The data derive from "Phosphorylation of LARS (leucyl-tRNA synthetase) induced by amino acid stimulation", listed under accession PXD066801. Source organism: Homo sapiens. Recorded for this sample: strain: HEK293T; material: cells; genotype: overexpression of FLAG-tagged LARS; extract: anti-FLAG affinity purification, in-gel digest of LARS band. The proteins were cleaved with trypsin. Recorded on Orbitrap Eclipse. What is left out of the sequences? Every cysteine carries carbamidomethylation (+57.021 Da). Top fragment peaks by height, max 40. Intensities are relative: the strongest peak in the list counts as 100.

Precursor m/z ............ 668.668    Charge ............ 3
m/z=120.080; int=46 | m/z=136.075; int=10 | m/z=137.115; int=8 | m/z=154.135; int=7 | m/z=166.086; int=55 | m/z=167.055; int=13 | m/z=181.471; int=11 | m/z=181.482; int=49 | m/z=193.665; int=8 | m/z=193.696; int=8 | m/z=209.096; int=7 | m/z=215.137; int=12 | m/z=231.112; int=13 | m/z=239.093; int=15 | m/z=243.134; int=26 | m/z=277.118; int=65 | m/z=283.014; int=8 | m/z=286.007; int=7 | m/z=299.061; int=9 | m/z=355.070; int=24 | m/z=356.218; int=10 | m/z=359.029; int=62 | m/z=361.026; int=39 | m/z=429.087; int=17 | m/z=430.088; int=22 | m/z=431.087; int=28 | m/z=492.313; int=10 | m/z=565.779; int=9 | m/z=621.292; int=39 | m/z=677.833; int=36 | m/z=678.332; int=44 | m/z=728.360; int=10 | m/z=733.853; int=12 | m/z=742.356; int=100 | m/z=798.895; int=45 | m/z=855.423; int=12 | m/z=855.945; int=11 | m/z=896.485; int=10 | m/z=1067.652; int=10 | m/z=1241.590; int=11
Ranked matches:
  KPLHYAADCGQLEILEF, probability 90%
Modifications: only the fixed ones
Elemental formula: C91H138N22O27S
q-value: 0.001
Protein match: Myotrophin (MTPN, P58546)
Residues: 37-53
Observed mass: 2002.982 Da
Order not shown by the fragments: K1-Q11, L15-E16
Ion assignments:
m/z=120.080; int=46; id=imm. F | m/z=136.075; int=10; id=imm. Y | m/z=137.115; int=8; id=? | m/z=154.135; int=7; id=? | m/z=166.086; int=55; id=y1 | m/z=167.055; int=13; id=? | m/z=181.471; int=11; id=? | m/z=181.482; int=49; id=? | m/z=193.665; int=8; id=? | m/z=193.696; int=8; id=? | m/z=209.096; int=7; id=? | m/z=215.137; int=12; id=internal-LE-CO | m/z=231.112; int=13; id=? | m/z=239.093; int=15; id=? | m/z=243.134; int=26; id=internal-LE | m/z=277.118; int=65; id=y2-H2O | m/z=283.014; int=8; id=? | m/z=286.007; int=7; id=? | m/z=299.061; int=9; id=? | m/z=355.070; int=24; id=? | m/z=356.218; int=10; id=internal-LEI | m/z=359.029; int=62; id=? | m/z=361.026; int=39; id=? | m/z=429.087; int=17; id=? | m/z=430.088; int=22; id=? | m/z=431.087; int=28; id=? | m/z=492.313; int=10; id=? | m/z=565.779; int=9; id=? | m/z=621.292; int=39; id=b11++ | m/z=677.833; int=36; id=b12++ | m/z=678.332; int=44; id=b12++ 13C | m/z=728.360; int=10; id=? | m/z=733.853; int=12; id=? | m/z=742.356; int=100; id=b13++ | m/z=798.895; int=45; id=b14++ | m/z=855.423; int=12; id=? | m/z=855.945; int=11; id=? | m/z=896.485; int=10; id=? | m/z=1067.652; int=10; id=? | m/z=1241.590; int=11; id=b11